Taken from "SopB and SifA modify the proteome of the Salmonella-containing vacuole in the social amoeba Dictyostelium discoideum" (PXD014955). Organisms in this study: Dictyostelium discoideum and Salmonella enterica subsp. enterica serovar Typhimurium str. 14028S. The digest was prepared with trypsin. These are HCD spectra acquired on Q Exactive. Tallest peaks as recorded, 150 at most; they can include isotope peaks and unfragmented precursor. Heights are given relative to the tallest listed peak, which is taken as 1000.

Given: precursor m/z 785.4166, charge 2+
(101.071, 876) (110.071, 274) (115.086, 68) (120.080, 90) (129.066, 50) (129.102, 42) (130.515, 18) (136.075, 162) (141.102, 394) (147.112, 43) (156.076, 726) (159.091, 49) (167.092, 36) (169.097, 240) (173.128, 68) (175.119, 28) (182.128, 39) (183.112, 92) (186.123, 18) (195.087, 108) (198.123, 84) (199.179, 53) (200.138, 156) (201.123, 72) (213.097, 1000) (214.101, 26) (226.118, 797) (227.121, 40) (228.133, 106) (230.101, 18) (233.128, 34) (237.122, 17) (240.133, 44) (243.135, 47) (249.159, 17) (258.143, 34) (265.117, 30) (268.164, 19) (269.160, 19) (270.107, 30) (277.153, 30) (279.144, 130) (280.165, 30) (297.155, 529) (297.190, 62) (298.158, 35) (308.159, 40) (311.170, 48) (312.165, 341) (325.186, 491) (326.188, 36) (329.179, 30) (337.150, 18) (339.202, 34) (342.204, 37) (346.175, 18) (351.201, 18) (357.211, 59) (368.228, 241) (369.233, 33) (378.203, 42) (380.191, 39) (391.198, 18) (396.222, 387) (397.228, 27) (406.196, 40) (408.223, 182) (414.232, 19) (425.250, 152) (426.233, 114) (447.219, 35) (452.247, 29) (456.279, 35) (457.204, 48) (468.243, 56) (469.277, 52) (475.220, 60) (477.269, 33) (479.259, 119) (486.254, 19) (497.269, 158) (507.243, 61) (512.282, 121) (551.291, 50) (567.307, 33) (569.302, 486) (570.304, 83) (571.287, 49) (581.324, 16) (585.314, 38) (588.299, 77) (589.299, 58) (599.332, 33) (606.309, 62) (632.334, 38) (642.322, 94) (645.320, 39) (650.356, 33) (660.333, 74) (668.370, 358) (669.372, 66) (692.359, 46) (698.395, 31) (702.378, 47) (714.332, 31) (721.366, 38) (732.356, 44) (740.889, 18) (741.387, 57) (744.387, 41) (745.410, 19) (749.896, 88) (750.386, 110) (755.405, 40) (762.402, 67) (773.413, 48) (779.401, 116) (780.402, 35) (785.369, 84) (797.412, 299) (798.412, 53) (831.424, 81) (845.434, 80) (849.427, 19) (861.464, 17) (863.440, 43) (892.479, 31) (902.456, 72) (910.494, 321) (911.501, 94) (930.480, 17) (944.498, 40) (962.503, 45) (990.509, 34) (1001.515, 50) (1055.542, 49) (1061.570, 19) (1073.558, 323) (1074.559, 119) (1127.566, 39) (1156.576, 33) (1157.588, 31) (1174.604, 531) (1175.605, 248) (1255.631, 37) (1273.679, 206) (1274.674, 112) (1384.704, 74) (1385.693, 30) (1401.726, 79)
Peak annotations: y1 +H at 156.076, y2 +G at 213.097, y3 +V at 312.165, y4 +L at 425.250, y5 +S at 512.282, y6 +G at 569.302, y7 +V at 668.370, y8 +E at 797.412, y9 +L at 910.494, y10 +Y at 1073.558, y11 +T at 1174.604, y12 +V at 1273.679, y13 +Q at 1401.726, y14++ +P at 749.896, b2 +AP at 169.097, b3 +Q at 297.155, b4 +V at 396.222, b5 +T at 497.269, b6 +Y at 660.333, b7 +L at 773.413, b8 +E at 902.456, y2-H2O at 195.087, y6-H2O at 551.291, y7-H2O at 650.356, y8-H2O at 779.401, y9-H2O at 892.479, y10-H2O at 1055.542, y13-NH3 at 1384.704, y13-H2O++ at 692.359, y14-H2O++ at 740.889, y14-NH3++ at 741.387, b3-H2O at 279.144, b5-H2O at 479.259, b6-H2O at 642.322, b7-H2O at 755.405, b11-H2O at 1127.566, a2 at 141.102, a3 at 269.160, a4 at 368.228, a5 at 469.277, a6 at 632.334, VT-CO internal at 173.128, VT-H2O internal at 183.112, PQ-CO internal at 198.123, QV-CO internal at 200.138, VT internal at 201.123, PQ internal at 226.118, QV internal at 228.133, TY-CO internal at 237.122, GSL-H2O internal at 240.133, LE internal at 243.135, YL-CO internal at 249.159, GSL internal at 258.143, TY internal at 265.117, YL internal at 277.153, QVT-H2O internal at 311.170, PQV internal at 325.186, QVT internal at 329.179, LEV internal at 342.204, VGSL internal at 357.211, TYL internal at 378.203, YLE internal at 406.196, PQVT internal at 426.233, VTYL internal at 477.269, TYLE internal at 507.243, PQVTY internal at 589.299, PQVTYL internal at 702.378, imm. Q at 101.071, imm. H at 110.071, imm. Y at 136.075, y2 13C at 214.101, PQ internal 13C at 227.121, b3 13C at 298.158, PQV internal 13C at 326.188, a4 13C at 369.233, b4 13C at 397.228, y6 13C at 570.304, y7 13C at 669.372, y8-H2O 13C at 780.402, y8 13C at 798.412, y9 13C at 911.501, y10 13C at 1074.559, y11 13C at 1175.605, y12 13C at 1274.674
Candidate: APQVTYLEVGSLVGH, probability 99%
Mods: none; Formula: C71H112N18O22; Precursor mass error: -0.8 ppm; Explained intensity: 83%; Bond coverage: 14 of 14; Source protein: Small ribosomal subunit protein RACK1 (gpbB, P46800); Protein positions: 6-20; Taxon: Dictyostelium discoideum; Peptide ends: one end was not made by the enzyme; Order taken from the database: none